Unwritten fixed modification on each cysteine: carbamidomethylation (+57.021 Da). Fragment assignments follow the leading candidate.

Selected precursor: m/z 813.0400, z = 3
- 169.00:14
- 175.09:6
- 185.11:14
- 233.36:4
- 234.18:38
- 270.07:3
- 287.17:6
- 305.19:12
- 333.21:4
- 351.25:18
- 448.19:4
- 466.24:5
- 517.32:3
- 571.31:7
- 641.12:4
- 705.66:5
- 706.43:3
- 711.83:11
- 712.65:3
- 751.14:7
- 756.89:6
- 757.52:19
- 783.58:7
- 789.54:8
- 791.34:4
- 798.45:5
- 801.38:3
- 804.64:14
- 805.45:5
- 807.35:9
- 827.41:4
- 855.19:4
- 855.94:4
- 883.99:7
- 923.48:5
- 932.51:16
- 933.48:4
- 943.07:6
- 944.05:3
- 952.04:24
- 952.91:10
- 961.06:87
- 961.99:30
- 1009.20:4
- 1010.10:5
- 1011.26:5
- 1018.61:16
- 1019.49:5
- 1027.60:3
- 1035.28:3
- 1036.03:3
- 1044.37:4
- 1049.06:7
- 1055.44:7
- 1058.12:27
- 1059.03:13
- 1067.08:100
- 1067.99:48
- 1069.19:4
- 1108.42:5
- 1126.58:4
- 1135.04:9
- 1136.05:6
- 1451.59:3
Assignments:
- 185.11: y1 +R[Label:13C(6)15N(4)]
- 351.25: y2 +R[Label:13C(6)15N(4)]
- 466.24: y3 +D
- 801.38: y6 +YGD
- 798.45: y15^2+
- 883.99: y18^2+ +GGG
- 932.51: y19^2+ +P
- 961.06: y20^2+ +G
- 1018.61: y21^2+ +D
- 1067.08: y22^2+ +P
- 711.83: y22^3+
- 1135.04: y23^2+ +K[Label:13C(6)15N(2)]
- 169.00: b2 +AP
- 305.19: b3 +K[Label:13C(6)15N(2)]
- 517.32: b5 +PD
- 333.21: y2-18
- 448.19: y3-18
- 952.04: y20-18^2+
- 1058.12: y22-18^2+
- 287.17: b3-18
- 807.35: precursor-18^3+
Top hit: APK[Label:13C(6)15N(2)]PDGPGGGPGGSHMGGNYGDDR[Label:13C(6)15N(4)]R[Label:13C(6)15N(4)] - 0.99
Chemical formula: C80[13C]18H149N25[15N]10O35S
Monoisotopic mass: 2436.0983 Da
Explained intensity: 54%
Taxon: Homo sapiens
Neutral mass: 2436.098 Da

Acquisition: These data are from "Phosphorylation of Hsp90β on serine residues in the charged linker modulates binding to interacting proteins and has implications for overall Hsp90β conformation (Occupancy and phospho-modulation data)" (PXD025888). The analysed material came from Homo sapiens. Acquisition instrument: Orbitrap Fusion. Fragment tolerance: 0.5 m/z.